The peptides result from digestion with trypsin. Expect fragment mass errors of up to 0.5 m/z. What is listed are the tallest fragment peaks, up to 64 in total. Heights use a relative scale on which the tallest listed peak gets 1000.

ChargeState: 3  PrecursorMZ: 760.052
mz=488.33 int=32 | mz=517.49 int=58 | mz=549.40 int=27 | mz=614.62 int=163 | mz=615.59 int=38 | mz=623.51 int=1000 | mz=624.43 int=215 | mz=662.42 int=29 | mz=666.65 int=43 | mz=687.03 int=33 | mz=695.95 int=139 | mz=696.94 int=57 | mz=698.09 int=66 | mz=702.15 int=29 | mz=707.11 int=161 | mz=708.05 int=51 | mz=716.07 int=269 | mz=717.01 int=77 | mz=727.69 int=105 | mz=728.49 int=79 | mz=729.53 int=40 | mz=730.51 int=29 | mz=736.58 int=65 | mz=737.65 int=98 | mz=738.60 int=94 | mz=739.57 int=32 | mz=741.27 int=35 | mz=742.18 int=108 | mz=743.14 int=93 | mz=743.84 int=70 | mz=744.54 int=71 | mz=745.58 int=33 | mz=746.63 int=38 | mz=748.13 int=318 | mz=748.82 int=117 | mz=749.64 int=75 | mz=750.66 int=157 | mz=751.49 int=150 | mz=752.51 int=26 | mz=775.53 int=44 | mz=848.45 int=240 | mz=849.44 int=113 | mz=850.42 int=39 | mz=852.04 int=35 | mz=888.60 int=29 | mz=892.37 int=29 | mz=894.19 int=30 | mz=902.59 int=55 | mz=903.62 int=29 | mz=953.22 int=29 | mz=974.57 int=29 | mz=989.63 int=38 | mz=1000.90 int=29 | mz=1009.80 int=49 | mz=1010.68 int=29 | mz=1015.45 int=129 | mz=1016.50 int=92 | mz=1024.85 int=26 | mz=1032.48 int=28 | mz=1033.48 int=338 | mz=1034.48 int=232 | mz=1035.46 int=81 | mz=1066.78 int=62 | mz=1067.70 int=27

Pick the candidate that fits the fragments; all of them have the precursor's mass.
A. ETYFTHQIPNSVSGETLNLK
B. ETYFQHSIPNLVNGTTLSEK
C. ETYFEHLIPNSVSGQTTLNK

C
Matches among the b and y ions: 7 for A, 4 for B and 13 for C.

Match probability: 99%
Identified fragments: y12(2+) = 623.51, b8 = 1033.48, b12(2+) = 716.07, y8 = 848.45, b12-18(2+) = 707.11, b8-18 or y18-18(2+) = 1015.45, y8 M+1 = 849.44